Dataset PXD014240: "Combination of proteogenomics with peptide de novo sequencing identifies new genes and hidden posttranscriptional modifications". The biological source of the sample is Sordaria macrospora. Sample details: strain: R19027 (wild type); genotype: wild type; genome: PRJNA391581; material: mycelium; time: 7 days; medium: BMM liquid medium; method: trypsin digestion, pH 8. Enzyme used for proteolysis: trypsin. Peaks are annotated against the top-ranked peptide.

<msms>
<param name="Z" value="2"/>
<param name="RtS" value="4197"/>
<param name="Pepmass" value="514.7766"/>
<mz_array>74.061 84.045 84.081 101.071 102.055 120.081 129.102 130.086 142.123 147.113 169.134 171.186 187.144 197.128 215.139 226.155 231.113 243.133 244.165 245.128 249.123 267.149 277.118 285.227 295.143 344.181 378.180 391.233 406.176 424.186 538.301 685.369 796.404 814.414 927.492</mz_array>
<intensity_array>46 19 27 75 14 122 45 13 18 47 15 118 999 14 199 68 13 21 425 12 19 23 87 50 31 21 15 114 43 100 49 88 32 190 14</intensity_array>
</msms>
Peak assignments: 74.061 [a1], 84.045 [Imm-E-H2O], 84.081 [Imm-K-NH3], 102.055 [Imm-E], 120.081 [Imm-F], 129.102 [y1-H2O], 130.086 [y1-NH3], 147.113 [y1], 187.144 [a2], 197.128 [b2-H2O], 215.139 [b2], 226.155 [y2-H2O], 243.133 [internal LE], 244.165 [y2], 245.128 [internal FP], 249.123 [internal EF-CO], 267.149 [internal FF-CO], 277.118 [internal EF], 295.143 [internal FF], 344.181 [b3], 391.233 [y3], 406.176 [internal EFF-H2O], 424.186 [internal EFF], 538.301 [y4], 685.369 [y5], 796.404 [y6-H2O], 814.414 [y6], 927.492 [y7]
Rank 1: TLEFFFPK (confident, 99%)
Theoretical neutral mass: 1027.5379 Da
Error: +0.8 ppm
Intensity explained: 90%
Cleavages seen: 7 of 7
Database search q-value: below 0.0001
Protein's organism: Sordaria macrospora
Residues the ladder does not order: none